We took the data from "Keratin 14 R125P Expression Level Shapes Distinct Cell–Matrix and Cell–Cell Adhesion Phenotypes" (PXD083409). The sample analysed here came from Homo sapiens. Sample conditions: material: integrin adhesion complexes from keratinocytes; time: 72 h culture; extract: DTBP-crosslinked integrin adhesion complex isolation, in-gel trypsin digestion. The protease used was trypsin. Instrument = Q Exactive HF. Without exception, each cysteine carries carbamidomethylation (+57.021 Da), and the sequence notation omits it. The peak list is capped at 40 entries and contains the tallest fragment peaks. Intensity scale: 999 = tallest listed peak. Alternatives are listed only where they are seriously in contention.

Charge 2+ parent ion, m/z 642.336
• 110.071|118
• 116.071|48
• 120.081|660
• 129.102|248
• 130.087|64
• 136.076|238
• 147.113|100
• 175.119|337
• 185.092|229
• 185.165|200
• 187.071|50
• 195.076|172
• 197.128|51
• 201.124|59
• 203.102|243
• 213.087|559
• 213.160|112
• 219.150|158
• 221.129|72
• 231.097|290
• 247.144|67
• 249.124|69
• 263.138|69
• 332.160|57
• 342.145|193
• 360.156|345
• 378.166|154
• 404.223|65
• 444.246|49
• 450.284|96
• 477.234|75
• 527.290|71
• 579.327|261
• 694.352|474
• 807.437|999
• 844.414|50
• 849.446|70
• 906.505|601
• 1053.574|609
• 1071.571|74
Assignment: (+42.01)-STFVLDEFKR
Assignment confidence: highly likely
Calculated monoisotopic mass: 1282.6558 Da; Explained intensity: 77%; Bonds covered: 7 of 9; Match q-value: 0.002; Residues whose order the peaks leave open: S1-T2, F8-K9
Fragment matches: 120.081 imm. F | 175.119 y1 | 185.165 int(VL-CO) | 203.102 a2 | 213.087 b2-H2O | 213.160 int(VL) | 219.150 int(FV-CO) | 221.129 int(TF-CO) | 231.097 b2 | 247.144 int(FV) | 249.124 int(TF) | 360.156 b3-H2O | 378.166 b3 | 404.223 y6^2 | 450.284 y3 | 477.234 b4 | 527.290 y8^2 | 579.327 y4 | 694.352 y5 | 807.437 y6 | 906.505 y7 | 1053.574 y8